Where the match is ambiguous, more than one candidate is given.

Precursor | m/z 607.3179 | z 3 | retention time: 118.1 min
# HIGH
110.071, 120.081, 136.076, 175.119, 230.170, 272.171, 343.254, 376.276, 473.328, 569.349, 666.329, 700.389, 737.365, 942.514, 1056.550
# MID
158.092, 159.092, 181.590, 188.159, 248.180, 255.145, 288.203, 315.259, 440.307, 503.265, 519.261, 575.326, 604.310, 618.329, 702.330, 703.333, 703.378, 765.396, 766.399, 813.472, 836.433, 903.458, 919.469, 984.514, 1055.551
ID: [TMT6plex]-MWGVAEFHC[Carbamidomethyl]PK[TMT6plex], firm, 98%
Formula: C78[13C]8H128N18[15N]2O19S2
Monoisotopic mass: 1818.9315 Da
Mass error: +0.2 ppm
Bonds covered: 5 of 10
Residues whose order the peaks leave open: M1-G3, A5-E6, F7-C9
Peak identities: 110.07 immonium H, 120.08 immonium F, 159.09 immonium W, 230.17 intact tag, 376.28 y1, 473.33 y2, 604.31 b3, 703.38 b4, 903.46 b6
Probable second peptide in the scan: [TMT6plex]-DSSVFILGNTDRPDASAVHLHDFQR [z=5] - 175.12 y1, 519.26 b3, 618.33 b4, 702.33 y5, 765.40 b5

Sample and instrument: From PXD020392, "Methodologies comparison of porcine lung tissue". Sample organism: Sus scrofa domesticus. Experimental condition: material: lung tissue; tmt mix: control and hydrogen sulfide inhalation lung samples; fraction: fraction 4. Proteins were proteolysed with trypsin. Setup: Orbitrap Fusion Lumos, HCD.